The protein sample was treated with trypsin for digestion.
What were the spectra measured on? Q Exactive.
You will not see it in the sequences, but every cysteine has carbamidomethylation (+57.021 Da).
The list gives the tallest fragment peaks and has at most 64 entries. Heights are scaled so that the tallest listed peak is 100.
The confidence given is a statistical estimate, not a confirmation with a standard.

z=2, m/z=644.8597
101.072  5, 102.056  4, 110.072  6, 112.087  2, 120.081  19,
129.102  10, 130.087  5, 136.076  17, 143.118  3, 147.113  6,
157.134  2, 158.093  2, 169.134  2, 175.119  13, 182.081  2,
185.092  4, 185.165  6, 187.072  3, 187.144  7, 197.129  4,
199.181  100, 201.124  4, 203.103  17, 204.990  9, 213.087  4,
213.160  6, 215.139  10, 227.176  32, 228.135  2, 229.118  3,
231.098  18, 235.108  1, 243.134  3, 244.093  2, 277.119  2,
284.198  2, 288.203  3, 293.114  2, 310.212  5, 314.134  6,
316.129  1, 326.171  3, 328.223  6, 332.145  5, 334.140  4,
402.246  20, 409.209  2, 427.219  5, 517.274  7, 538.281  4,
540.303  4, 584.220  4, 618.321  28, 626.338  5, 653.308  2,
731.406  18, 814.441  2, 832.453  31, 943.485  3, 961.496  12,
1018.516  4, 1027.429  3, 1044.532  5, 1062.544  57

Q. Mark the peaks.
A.
mz,ion
175.119,y1 +R
288.203,y2 +L
402.246,y3 +N
517.274,y4 +D
618.321,y5 +T
731.406,y6 +L
832.453,y7 +T
961.496,y8 +E
1062.544,y9 +T
227.176,b2 +LI
328.223,b3 +T
158.093,y1-NH3
814.441,y7-H2O
943.485,y8-H2O
1044.532,y9-H2O
310.212,b3-H2O
540.303,b5-H2O
199.181,a2
187.144,int. IT-CO
197.129,int. IT-H2O
203.103,int. TE-CO
213.087,int. TE-H2O
215.139,int. IT
228.135,int. NL
231.098,int. TE
314.134,int. TET-H2O
332.145,int. TET
102.056,imm E
112.087,imm R-NH3

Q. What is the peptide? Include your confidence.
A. LITETLTDNLR, 0.99